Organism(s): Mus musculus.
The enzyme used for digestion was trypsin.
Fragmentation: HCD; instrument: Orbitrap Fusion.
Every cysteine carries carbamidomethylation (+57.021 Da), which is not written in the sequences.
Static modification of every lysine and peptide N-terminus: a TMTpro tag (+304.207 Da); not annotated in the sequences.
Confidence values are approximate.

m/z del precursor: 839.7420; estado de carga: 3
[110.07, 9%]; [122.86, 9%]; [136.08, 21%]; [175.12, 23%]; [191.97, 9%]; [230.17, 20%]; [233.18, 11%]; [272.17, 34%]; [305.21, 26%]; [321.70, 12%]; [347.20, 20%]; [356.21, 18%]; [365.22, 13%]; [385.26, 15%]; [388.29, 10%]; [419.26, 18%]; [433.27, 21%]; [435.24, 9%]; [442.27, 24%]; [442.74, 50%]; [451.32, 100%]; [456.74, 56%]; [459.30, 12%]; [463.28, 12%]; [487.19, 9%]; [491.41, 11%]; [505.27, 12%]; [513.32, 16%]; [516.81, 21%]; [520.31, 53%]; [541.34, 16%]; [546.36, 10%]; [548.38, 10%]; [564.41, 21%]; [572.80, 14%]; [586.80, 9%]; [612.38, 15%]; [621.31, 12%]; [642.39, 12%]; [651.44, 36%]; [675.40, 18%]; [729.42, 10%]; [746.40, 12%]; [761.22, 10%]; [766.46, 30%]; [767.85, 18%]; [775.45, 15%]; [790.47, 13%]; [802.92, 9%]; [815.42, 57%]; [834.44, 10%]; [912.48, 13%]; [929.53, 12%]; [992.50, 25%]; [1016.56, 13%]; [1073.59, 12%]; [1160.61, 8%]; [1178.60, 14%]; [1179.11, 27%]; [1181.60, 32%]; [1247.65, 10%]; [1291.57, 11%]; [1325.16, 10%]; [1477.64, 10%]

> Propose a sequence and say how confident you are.
NTPES(ph)PPYSSGSYDSIK (0.99)

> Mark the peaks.
451.32 y(1), 564.41 y(2), 651.44 y(3), 766.46 y(4), 929.53 y(5), 1016.56 y(6), 1073.59 y(7), 1160.61 y(8), 1247.65 y(9), 802.92 y(12) 2+, 419.26 b(1), 520.31 b(2), 746.40 b(4), 815.42 b(5)-H3PO4, 912.48 b(6)-H3PO4, 136.08 immonium Y, 305.21 whole tag